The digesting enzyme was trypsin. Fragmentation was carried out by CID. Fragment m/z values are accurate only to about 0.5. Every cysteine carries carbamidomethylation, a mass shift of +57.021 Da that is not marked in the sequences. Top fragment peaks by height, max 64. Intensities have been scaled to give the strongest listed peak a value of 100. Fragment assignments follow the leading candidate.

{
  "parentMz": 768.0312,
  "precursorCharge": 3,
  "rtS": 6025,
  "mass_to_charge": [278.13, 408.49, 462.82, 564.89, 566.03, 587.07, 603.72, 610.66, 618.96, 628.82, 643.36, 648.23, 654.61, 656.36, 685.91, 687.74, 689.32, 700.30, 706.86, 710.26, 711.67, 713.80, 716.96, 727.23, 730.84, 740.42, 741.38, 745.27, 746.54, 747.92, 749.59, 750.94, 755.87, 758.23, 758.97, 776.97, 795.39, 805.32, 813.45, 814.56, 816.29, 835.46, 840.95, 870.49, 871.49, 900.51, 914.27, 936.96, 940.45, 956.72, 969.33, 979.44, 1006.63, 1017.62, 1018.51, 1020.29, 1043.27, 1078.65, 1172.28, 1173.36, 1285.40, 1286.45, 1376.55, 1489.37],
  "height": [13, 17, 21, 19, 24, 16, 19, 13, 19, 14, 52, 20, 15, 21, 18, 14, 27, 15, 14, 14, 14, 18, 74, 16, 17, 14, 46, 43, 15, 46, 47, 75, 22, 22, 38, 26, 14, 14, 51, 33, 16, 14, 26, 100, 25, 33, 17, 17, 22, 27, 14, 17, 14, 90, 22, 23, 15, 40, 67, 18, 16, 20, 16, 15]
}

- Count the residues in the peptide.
  19 residues in total.

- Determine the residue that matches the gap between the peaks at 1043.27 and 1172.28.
  The distance between the peaks is 129.01, which fits the residue mass of glutamate (E), 129.04.

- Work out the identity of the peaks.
  y2 = 278.13 | y10++ = 566.03 | b10++ = 643.36 | y12-H2O++ = 685.91 | b11++ = 716.96 | b12++ = 745.27 | a6 = 758.23 | y13++ = 758.97 | y7-H2O = 795.39 | y7 = 813.45 | y7 M+1 = 814.56 | y14++ = 840.95 | y8 = 870.49 | y8 M+1 = 871.49 | b7 = 914.27 | b16++ = 956.72 | y9 = 1017.62 | y9 M+1 = 1018.51 | b8 = 1043.27 | b18++ = 1078.65 | b9 = 1172.28 | b9 M+1 = 1173.36 | b10 = 1285.40 | b12 = 1489.37

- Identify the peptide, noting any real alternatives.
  {"SDMECYQEEIFGPVLLLMK": "very strong, 99%"}

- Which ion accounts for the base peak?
  m/z 870.49 is identified as y8, representing the last 8 residues (GPVLLLMK), charge 1+.